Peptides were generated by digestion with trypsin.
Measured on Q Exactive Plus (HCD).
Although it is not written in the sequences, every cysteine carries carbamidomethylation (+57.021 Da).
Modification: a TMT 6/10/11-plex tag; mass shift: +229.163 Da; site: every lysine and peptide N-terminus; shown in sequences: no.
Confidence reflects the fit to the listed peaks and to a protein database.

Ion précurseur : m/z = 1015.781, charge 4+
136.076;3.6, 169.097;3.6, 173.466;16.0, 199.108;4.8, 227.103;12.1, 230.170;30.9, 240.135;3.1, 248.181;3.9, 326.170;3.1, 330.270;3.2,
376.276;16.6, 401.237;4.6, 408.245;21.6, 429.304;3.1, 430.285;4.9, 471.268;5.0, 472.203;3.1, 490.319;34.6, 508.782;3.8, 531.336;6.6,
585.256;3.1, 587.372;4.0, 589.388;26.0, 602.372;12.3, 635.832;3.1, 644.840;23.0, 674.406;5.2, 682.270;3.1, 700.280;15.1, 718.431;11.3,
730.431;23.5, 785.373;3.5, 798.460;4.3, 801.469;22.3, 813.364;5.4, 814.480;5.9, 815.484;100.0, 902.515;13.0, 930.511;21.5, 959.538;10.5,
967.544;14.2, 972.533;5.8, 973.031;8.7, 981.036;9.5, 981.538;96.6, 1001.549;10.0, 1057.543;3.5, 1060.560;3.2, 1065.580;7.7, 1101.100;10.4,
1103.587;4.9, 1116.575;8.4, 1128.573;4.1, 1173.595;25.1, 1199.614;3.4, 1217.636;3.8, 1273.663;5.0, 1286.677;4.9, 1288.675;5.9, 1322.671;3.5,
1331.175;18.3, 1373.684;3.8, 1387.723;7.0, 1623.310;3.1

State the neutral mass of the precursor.
The calculation (m/z − 1.00728) × 4 returns 4059.095 Da.

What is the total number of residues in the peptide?
Its length is 35 residues.

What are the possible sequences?
SLTAQATGGSNASSAAKPAATEDDLLGDADPEVNK [0.99]

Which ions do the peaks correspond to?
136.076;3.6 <?>, 169.097;3.6 <internal-PA>, 173.466;16.0 <?>, 199.108;4.8 <internal-PE-CO>, 227.103;12.1 <internal-PE>, 230.170;30.9 <intact tag>, 240.135;3.1 <internal-PAA>, 248.181;3.9 <?>, 326.170;3.1 <internal-PEV>, 330.270;3.2 <?>,
376.276;16.6 <y_1>, 401.237;4.6 <?>, 408.245;21.6 <y_5++>, 429.304;3.1 <internal-AK>, 430.285;4.9 <b_2>, 471.268;5.0 <?>, 472.203;3.1 <?>, 490.319;34.6 <y_2>, 508.782;3.8 <?>, 531.336;6.6 <b_3>,
585.256;3.1 <internal-PAATED>, 587.372;4.0 <internal-SAAK>, 589.388;26.0 <y_3>, 602.372;12.3 <b_4>, 635.832;3.1 <?>, 644.840;23.0 <?>, 674.406;5.2 <?>, 682.270;3.1 <?>, 700.280;15.1 <?>, 718.431;11.3 <y_4>,
730.431;23.5 <b_5>, 785.373;3.5 <?>, 798.460;4.3 <y_5-NH3>, 801.469;22.3 <b_6>, 813.364;5.4 <?>, 814.480;5.9 <?>, 815.484;100.0 <y_5>, 902.515;13.0 <b_7>, 930.511;21.5 <y_6>, 959.538;10.5 <b_8>,
967.544;14.2 <?>, 972.533;5.8 <b_17-H2O++>, 973.031;8.7 <b_17-NH3++>, 981.036;9.5 <?>, 981.538;96.6 <b_17++>, 1001.549;10.0 <y_7>, 1057.543;3.5 <?>, 1060.560;3.2 <?>, 1065.580;7.7 <b_19++>, 1101.100;10.4 <b_20++>,
1103.587;4.9 <b_10>, 1116.575;8.4 <y_8>, 1128.573;4.1 <?>, 1173.595;25.1 <y_9>, 1199.614;3.4 <b_11-H2O>, 1217.636;3.8 <b_11>, 1273.663;5.0 <b_23++>, 1286.677;4.9 <y_10>, 1288.675;5.9 <b_12>, 1322.671;3.5 <b_24-NH3++>,
1331.175;18.3 <b_24++>, 1373.684;3.8 <?>, 1387.723;7.0 <b_25++>, 1623.310;3.1 <b_30++>

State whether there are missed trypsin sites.
The peptide contains none.

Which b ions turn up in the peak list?
b2, b3, b4, b5, b6, b7, b8, b10, b11, b12, b17, b19, b20, b23, b24, b25 and b30.

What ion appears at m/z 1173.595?
What appears at m/z 1173.595 is y_9, namely the last 9 residues (GDADPEVNK), charge 1+.